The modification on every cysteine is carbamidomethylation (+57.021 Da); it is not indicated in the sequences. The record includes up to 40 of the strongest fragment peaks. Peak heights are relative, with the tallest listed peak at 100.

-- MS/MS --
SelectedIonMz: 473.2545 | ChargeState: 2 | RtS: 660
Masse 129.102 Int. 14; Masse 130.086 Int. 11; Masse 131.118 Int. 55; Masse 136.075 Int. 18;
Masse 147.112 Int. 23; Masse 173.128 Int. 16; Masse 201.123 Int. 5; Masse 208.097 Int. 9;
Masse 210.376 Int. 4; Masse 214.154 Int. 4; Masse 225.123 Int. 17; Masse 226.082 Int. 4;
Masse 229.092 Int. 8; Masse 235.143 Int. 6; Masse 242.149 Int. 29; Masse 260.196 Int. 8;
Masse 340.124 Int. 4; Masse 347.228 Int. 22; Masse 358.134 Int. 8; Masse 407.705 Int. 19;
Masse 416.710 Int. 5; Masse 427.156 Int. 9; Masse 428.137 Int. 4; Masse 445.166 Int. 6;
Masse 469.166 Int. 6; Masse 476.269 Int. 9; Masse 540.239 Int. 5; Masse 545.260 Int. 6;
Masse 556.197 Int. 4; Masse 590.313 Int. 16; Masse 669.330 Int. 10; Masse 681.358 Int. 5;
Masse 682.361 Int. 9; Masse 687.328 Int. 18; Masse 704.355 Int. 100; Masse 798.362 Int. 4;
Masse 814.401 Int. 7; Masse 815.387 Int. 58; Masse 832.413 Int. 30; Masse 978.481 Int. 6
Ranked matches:
  LQNNESLK, very strong, 99%
Modified residues: none; Chemical formula: C39H68N12O15; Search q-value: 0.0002; Precursor neutral mass: 944.494 Da
Matched peaks:
ion	m/z
y1	147.112
y2	260.196
y3	347.228
y4	476.269
y5	590.313
y6	704.355
y7	832.413
y7^2	416.710
b2	242.149
y1-H2O	129.102
y1-NH3	130.086
y6-NH3	687.328
y7-H2O	814.401
y7-NH3	815.387
y7-H2O^2	407.705
b2-NH3	225.123
a2	214.154
int. SL-CO	173.128
int. SL	201.123
int. NN	229.092
int. NNE-H2O	340.124
int. NNE	358.134
int. NNES	445.166

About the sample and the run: The origin of the sample is Actinia fragacea. Conditions of this sample: material: nematocysts; extract: SDT buffer protein extract, trypsin digest. Proteins were subjected to digestion with trypsin. The spectra were recorded on Q Exactive HF.